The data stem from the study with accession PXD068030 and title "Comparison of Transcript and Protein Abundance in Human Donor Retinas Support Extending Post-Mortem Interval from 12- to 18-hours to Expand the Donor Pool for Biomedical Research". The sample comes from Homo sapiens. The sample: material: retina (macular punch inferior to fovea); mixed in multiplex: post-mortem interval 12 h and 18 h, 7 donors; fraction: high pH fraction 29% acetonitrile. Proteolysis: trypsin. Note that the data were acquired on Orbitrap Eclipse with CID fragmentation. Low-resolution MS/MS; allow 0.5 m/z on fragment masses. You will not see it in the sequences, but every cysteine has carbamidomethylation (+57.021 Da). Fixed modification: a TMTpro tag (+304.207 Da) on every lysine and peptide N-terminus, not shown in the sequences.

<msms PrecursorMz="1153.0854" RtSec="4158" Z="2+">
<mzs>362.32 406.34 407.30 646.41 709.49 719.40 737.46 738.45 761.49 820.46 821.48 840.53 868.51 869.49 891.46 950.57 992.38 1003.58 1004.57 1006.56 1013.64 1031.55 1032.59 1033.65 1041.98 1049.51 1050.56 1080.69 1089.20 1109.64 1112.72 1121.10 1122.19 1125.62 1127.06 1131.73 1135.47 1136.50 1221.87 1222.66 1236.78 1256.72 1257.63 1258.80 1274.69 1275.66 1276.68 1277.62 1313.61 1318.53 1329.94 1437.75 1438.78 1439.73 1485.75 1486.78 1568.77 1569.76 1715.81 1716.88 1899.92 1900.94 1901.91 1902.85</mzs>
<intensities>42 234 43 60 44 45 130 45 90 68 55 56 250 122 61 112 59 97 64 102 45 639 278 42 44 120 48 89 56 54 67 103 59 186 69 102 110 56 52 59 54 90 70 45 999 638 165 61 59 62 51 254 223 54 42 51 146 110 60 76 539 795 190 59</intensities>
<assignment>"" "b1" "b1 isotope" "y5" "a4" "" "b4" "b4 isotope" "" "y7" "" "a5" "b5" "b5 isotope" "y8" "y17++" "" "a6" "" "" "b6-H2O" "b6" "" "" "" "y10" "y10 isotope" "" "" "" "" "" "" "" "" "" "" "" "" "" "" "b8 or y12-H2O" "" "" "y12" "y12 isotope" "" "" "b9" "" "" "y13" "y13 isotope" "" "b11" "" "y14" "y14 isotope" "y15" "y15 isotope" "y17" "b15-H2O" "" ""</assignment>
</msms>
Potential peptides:
* TPSFMYPQGTASSQMVLR - 99%
Elemental formula: C95[13C]7H162N24[15N]2O30S2
Theoretical neutral mass: 2304.1567 Da
Error: -0.2 ppm
Share of listed intensity explained: 69%
From protein: Neurofascin (NFASC, O94856)
Residues: 243-260
Protein's organism: Homo sapiens
Residues the ladder does not order: P2-S3, P7-Q8, Q14-R18